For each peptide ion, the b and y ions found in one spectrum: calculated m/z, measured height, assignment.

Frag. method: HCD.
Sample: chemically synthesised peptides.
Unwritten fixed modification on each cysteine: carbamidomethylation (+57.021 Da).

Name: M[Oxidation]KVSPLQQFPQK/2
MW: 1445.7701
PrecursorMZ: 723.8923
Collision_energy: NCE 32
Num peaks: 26
147.113 7 y1
275.171 7 y2
276.138 70 b2
372.224 86 y3
375.206 73 b3
400.720 3 b7++
462.238 24 b4
464.750 3 b8++
493.277 5 y8++
519.293 31 y4
536.793 3 y9++
538.284 3 b9++
559.291 1 b5
586.327 4 y10++
647.351 13 y5
650.375 6 y11++
672.375 4 b6
775.410 14 y6
800.433 14 b7
888.494 6 y7
928.492 6 b8
985.547 75 y8
1072.579 100 y9
1075.560 11 b9
1171.647 53 y10
1299.742 2 y11

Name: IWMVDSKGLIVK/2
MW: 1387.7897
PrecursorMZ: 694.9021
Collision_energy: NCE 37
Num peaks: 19
147.113 22 y1
246.181 19 y2
300.171 100 b2
359.265 7 y3
372.753 3 y7++
431.211 11 b3
472.349 6 y4
479.800 4 y9++
529.371 24 y5
545.320 4 y10++
638.360 4 y11++
657.466 6 y6
744.498 21 y7
859.525 29 y8
917.455 8 b8
958.593 33 y9
1030.539 6 b9
1089.634 40 y10
1275.713 4 y11

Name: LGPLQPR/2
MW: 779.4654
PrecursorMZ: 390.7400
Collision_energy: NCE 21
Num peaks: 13
171.113 6 b2
175.119 1 y1
257.161 1 y4++
268.166 2 b3
272.172 8 y2
305.687 100 y5++
334.198 18 y6++
381.250 1 b4
400.230 8 y3
509.308 1 b5
513.314 6 y4
610.367 15 y5
667.389 20 y6

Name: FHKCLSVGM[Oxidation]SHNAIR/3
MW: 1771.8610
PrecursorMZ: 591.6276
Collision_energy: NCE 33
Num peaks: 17
175.119 29 y1
285.135 100 b2
349.191 12 y6++
359.240 10 y3
451.219 13 y8++
473.283 20 y4
544.269 12 y10++
573.260 14 b4
582.270 18 b10++
600.811 10 y11++
610.342 12 y5
680.827 18 y12++
697.374 20 y6
744.874 51 y13++
773.376 16 b6
901.431 23 y8
1087.531 10 y10

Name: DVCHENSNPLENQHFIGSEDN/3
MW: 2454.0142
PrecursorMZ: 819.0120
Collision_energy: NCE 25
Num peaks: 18
133.061 68 y1
248.088 54 y2
377.130 13 y3
464.162 8 y4
478.680 29 b8++
521.184 29 y5
527.206 28 b9++
583.748 10 b10++
750.342 26 y13++
837.850 11 b14++
842.310 9 b7
911.384 53 b15++
956.353 55 b8
967.926 100 b16++
996.437 25 b17++
1039.953 20 b18++
1104.474 33 b19++
1161.988 41 b20++

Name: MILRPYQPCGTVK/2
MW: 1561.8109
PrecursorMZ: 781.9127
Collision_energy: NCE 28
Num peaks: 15
147.113 67 y1
245.132 18 b2
246.181 26 y2
347.229 14 y3
404.250 23 y4
451.749 13 b7++
514.317 41 b4
603.308 12 y10++
659.326 28 b11++
661.334 73 y6
902.492 100 b7
1049.508 24 y9
1159.575 17 b9
1317.644 31 b11
1416.713 37 b12

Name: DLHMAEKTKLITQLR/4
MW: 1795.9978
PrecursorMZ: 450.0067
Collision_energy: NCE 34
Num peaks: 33
175.119 61 y1
229.118 11 b2
259.158 7 y4++
288.203 48 y2
315.700 2 y5++
349.152 3 b6++
366.177 38 b3
389.878 5 b10+++
416.262 53 y3
427.573 3 b11+++
436.290 6 y7++
461.255 16 b12+++
477.950 3 y12+++
486.814 8 y8++
497.218 11 b4
503.941 2 b13+++
517.309 100 y4
523.636 48 y13+++
527.771 8 b9++
550.861 7 y9++
561.331 10 y14+++
568.255 11 b5
584.313 16 b10++
615.382 3 y10++
630.393 29 y5
640.855 3 b11++
650.901 10 y11++
697.297 8 b6
716.421 8 y12++
743.477 18 y6
825.392 2 b7
871.572 3 y7
972.620 3 y8

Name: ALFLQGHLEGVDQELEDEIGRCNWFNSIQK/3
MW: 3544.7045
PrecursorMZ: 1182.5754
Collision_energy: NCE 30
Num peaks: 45
147.113 21 y1
185.128 25 b2
275.171 47 y2
332.197 100 b3
388.255 17 y3
445.281 32 b4
475.287 21 y4
573.340 10 b5
589.330 23 y5
630.361 8 b6
705.341 13 y11++
736.399 18 y6
761.883 18 y12++
767.420 56 b7
769.386 13 b14++
826.404 30 y13++
880.504 56 b8
883.918 19 y14++
922.478 14 y7
947.963 7 b17++
948.439 6 y15++
1004.981 18 y16++
1009.547 42 b9
1012.484 8 b18++
1133.531 41 y18++
1165.636 20 b11
1175.587 13 b21++
1191.045 24 y19++
1196.552 9 y9
1269.090 51 y21++
1280.663 31 b12
1312.624 20 b23++
1333.611 63 y22++
1390.153 51 y23++
1409.674 16 y11
1458.683 29 y24++
1479.198 31 b25++
1487.193 74 y25++
1536.219 14 b26++
1537.765 12 b14
1551.223 15 y26++
1579.735 12 b27++
1607.765 7 y27++
1636.277 13 b28++
1651.801 7 y13

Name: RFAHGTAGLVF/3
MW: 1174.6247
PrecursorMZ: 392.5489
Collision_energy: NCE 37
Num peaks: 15
166.086 100 y1
256.640 21 b4++
265.155 3 y2
285.151 27 b5++
304.177 2 b2
335.675 37 b6++
371.193 11 b7++
375.214 11 b3
399.704 28 b8++
512.273 15 b4
569.294 7 b5
670.342 3 b6
741.379 3 b7
798.401 38 b8
911.485 2 b9

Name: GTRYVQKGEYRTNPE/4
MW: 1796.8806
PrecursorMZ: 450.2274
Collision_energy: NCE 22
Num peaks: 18
148.060 1 y1
245.113 8 y2
289.158 1 b5++
315.178 1 b3
353.188 1 b6++
417.235 1 b7++
446.902 1 b11+++
478.241 1 b4
480.585 1 b12+++
510.267 1 b9++
518.599 100 b13+++
547.267 1 y9++
547.278 1 y13+++
550.950 1 b14+++
577.309 1 b5
705.368 1 b6
777.395 1 b13++
833.463 1 b7

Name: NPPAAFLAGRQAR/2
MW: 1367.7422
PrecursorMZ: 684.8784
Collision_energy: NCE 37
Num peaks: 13
175.119 44 y1
212.103 19 b2
309.156 12 b3
374.215 6 y3
579.331 37 y11++
627.857 100 y12++
658.374 9 y6
771.458 7 y7
918.527 7 y8
989.564 7 y9
1060.601 7 y10
1123.601 7 b11
1157.654 38 y11